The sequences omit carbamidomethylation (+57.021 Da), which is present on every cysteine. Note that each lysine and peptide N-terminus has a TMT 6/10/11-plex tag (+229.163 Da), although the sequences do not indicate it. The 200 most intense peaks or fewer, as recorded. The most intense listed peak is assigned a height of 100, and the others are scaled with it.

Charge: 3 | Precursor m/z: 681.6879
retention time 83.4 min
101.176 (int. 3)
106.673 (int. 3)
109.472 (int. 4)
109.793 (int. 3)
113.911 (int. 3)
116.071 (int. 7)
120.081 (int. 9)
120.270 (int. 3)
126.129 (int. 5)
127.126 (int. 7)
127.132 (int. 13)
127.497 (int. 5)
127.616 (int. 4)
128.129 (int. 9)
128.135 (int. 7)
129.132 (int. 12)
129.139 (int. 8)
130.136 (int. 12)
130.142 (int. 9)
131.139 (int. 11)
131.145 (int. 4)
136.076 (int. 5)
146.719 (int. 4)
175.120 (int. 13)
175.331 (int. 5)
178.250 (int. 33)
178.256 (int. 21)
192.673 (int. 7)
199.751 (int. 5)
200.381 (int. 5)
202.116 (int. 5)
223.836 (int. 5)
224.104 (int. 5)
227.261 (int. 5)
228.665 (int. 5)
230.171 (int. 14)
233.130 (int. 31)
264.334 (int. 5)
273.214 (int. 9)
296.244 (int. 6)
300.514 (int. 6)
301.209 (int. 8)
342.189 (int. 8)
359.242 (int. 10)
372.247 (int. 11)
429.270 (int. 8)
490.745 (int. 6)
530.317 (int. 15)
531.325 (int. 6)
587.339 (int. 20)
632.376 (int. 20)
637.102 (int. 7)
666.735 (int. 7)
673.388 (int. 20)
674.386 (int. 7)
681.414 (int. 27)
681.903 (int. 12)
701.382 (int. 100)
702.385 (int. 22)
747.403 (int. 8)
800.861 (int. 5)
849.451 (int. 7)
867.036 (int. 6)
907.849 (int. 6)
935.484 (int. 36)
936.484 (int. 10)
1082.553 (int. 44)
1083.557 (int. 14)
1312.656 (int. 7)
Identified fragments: 175.12 is y1 +R, 359.24 is y3 +AL, 632.38 is y6 +TTA, 747.40 is y7 +D, 935.48 is y9 +ST, 1082.55 is y10 +F, 301.21 is b1 +A, 372.25 is b2 +A, 429.27 is b3 +G, 530.32 is b4 +T, 587.34 is b5 +G, 701.38 is b6 +N, 273.21 is a1, 673.39 is a6, 120.08 is immonium F, 136.08 is immonium Y, 230.17 is cleaved tag, 126.13 is reporter, 127.13 is reporter, 127.13 is reporter, 128.13 is reporter, 128.14 is reporter, 129.13 is reporter, 129.14 is reporter, 130.14 is reporter, 130.14 is reporter, 131.14 is reporter, 131.15 is reporter, 531.33 is b4 isotope, 674.39 is a6 isotope, 702.39 is b6 isotope, 936.48 is y9 isotope, 1083.56 is y10 isotope
Top candidate: AAGTGNPYFSTDTTAALR
How sure: very strong, 99%
Lower-ranked matches: nothing close
PTMs: only the fixed ones
Explained intensity: 64%
Bonds covered: 12 of 17
Source protein: Uridylate kinase (pyrH, Q24UF9)
Protein positions: 132-149
Organism: Desulfitobacterium hafniense
Peptide ends: one end was not made by the enzyme
Residues whose order the peaks leave open: P7-Y8, S10-T11, T13-A15, A16-L17

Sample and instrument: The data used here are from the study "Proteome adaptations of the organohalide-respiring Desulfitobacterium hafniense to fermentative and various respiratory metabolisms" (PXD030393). Sample source (organism): Desulfitobacterium hafniense DCB-2. Recorded for this sample: strain: DCB-2; material: cells; extract: OFF-Gel peptide fraction; fraction: 08. Digestion enzyme: trypsin. Data were collected with HCD fragmentation on Orbitrap Fusion Lumos.